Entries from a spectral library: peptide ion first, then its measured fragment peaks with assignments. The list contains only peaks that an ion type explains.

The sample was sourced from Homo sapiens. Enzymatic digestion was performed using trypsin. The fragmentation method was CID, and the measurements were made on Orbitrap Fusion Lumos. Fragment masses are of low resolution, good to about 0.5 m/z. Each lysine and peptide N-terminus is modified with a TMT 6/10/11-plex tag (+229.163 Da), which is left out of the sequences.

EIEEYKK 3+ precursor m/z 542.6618
-----
730.33 | 22 (b4)
634.45 | 100 (y6 2+)
602.16 | 6 (b3 M+1)
601.15 | 23 (b3)
577.75 | 25 (y5 2+)
448.67 | 73 (y3 2+)
376.15 | 22 (y1)
-----
Reliability: 98%